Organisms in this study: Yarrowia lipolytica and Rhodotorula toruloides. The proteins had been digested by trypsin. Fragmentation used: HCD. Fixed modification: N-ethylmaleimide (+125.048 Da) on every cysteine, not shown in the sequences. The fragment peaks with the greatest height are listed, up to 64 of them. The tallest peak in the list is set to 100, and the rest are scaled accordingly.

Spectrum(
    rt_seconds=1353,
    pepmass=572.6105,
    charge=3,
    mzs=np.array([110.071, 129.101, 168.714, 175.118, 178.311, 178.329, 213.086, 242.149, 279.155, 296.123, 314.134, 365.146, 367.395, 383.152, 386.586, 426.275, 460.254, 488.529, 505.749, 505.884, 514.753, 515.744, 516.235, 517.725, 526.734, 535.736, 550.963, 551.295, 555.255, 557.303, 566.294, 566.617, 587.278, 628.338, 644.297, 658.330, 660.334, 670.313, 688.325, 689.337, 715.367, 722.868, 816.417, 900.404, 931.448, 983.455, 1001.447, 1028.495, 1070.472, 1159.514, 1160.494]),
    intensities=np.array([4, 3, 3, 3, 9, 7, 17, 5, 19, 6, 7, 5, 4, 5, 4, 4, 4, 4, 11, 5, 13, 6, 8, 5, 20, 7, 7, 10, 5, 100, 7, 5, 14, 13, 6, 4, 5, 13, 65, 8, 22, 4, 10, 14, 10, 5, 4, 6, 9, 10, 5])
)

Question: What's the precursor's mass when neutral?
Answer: Neutral mass = 3 × (m/z − 1.00728) = 1714.810 Da.

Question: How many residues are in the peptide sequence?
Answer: 16 residues long.

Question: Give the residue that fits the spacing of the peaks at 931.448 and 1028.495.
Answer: A difference of 97.047 is observed; it matches proline (P), residue mass 97.053.

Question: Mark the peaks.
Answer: 175.118 (y1 +R), 460.254 (y4 +STP), 557.303 (y5 +P), 279.155 (y5++), 628.338 (y6 +A), 715.367 (y7 +S), 816.417 (y8 +T), 931.448 (y9 +D), 1028.495 (y10 +P), 514.753 (y10++), 516.235 (b4), 587.278 (b5 +A), 688.325 (b6 +T), 900.404 (b8 +PD), 1001.447 (b9 +T), 1159.514 (b11 +SA), 505.749 (y10-H2O++), 670.313 (b6-H2O), 983.455 (b9-H2O), 1070.472 (b10-H2O), 535.736 (b10-H2O++), 213.086 (int PD), 296.123 (int TPD-H2O), 314.134 (int TPD)

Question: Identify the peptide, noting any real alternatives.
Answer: REETATPDTSAPSTPR
Estimated confidence: 99%
Also possible: n/a

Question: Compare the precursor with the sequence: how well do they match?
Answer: From the calculated m/z, 572.6113, an error of -1.5 ppm follows.

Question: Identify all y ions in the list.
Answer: y1, y4, y5, y6, y7, y8, y9 and y10.